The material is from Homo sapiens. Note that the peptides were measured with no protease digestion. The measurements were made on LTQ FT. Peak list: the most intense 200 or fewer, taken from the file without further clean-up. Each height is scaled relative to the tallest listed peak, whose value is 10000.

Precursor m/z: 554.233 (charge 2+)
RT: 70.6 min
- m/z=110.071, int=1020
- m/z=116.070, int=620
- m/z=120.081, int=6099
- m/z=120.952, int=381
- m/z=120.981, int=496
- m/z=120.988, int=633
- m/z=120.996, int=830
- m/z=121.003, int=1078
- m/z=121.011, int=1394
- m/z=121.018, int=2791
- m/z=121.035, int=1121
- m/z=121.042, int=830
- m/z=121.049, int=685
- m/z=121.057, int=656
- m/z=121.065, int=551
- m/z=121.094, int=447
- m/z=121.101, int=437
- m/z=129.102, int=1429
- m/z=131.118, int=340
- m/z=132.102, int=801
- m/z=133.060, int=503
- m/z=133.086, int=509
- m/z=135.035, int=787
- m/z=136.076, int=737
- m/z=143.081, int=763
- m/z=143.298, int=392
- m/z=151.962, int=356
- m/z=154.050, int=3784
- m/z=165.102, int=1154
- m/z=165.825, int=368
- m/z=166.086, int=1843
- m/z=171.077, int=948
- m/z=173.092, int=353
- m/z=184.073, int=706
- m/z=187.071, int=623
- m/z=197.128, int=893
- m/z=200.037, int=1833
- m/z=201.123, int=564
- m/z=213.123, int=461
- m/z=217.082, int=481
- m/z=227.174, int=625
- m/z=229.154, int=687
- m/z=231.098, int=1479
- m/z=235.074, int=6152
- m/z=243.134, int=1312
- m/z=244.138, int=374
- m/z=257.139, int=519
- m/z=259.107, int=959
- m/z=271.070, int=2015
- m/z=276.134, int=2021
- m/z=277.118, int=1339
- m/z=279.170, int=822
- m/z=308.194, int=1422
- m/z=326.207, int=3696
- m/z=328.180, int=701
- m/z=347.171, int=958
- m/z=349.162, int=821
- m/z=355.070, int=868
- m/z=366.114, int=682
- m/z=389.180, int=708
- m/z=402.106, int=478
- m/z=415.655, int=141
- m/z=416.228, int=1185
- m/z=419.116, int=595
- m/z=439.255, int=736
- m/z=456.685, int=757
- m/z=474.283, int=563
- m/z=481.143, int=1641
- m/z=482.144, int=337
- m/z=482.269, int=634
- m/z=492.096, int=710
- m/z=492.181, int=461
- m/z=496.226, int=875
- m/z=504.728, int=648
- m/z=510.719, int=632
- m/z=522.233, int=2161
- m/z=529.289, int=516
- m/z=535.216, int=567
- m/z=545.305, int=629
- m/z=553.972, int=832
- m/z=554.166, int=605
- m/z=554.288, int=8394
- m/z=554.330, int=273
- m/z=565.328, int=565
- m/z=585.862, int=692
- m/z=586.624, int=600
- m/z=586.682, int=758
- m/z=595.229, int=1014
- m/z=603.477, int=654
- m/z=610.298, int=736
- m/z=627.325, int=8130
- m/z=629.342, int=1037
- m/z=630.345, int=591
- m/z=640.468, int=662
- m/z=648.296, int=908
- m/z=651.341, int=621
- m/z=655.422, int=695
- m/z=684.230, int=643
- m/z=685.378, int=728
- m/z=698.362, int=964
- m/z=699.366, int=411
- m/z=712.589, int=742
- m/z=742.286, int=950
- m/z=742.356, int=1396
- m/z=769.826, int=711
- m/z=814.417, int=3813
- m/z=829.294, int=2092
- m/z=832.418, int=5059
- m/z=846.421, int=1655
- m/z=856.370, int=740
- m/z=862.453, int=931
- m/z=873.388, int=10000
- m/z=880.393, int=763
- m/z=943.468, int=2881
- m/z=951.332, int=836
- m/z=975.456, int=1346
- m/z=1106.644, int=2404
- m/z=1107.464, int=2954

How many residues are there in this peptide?
9 amino acid residues.

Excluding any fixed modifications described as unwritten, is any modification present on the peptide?
Yes, the following: oxidation on M2.

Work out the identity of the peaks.
132.102 is y1, 279.170 is y2, 416.228 is y3, 627.325 is y5, 742.356 is y6, 873.388 is y7, 510.719 is y8^2, 235.074 is b2, 366.114 is b3, 481.143 is b4, 829.294 is b7, 610.298 is y5-NH3, 856.370 is y7-NH3, 171.077 is b2-CH4SO, 522.233 is parent-CH4SO^2, 1107.464 is parent, 349.162 is int. PNH, 496.226 is int. PNHF, 110.071 is imm H, 120.081 is imm F, 482.144 is b4 M+1

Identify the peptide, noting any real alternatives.
SM[+15.9949]MDPNHFL
Posterior probability: 0.99
Probably mixed in: RLMQVGEEF, 2+, precursor 554.78. Ions: 166.086 is y1, 529.289 is b4, 685.378 is b6, 814.417 is b7, 943.468 is b8